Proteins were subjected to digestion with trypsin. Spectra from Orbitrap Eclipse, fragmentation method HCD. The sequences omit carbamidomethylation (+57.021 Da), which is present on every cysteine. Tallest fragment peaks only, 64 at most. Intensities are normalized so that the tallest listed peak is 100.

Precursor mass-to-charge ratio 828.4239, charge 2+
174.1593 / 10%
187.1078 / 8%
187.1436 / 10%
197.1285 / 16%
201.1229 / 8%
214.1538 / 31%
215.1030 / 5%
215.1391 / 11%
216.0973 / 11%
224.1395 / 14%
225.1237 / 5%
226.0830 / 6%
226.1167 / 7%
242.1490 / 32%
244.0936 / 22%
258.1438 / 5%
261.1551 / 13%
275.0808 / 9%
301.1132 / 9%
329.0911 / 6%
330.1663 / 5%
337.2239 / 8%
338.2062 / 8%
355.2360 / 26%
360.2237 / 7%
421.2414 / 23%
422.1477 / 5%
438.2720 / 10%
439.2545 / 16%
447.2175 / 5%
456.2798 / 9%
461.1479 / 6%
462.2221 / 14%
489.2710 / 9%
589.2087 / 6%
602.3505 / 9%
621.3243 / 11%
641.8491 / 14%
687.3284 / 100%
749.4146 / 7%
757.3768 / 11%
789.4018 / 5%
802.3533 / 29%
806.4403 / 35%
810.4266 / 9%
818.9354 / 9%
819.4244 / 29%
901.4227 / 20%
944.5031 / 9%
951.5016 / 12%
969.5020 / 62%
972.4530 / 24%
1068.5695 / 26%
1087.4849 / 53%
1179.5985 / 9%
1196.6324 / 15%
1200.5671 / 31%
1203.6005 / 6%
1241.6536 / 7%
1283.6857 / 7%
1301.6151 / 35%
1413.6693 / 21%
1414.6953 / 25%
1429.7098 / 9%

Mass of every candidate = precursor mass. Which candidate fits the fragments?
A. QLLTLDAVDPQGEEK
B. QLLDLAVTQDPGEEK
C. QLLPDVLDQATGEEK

Option A. Matched b and y ions: 12 for A, 6 for B and 5 for C.

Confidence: secure, 99%
Peak labels: 187.1078: int VD-CO | 187.1436: int LT-CO | 197.1285: int LT-H2O | 214.1538: a(2) | 215.1030: int VD | 215.1391: int LT | 224.1395: b(2)-H2O | 225.1237: b(2)-NH3 | 226.1167: int PQ | 242.1490: b(2) | 258.1438: y(2)-H2O | 330.1663: int TLD | 337.2239: b(3)-H2O | 338.2062: b(3)-NH3 | 355.2360: b(3) | 438.2720: b(4)-H2O | 439.2545: b(4)-NH3 | 456.2798: b(4) | 462.2221: y(4) | 687.3284: y(6) | 802.3533: y(7) | 819.4244: parent-H2O++ | 901.4227: y(8) | 951.5016: b(9)-H2O | 972.4530: y(9) | 1087.4849: y(10) | 1200.5671: y(11) | 1301.6151: y(12) | 1414.6953: y(13)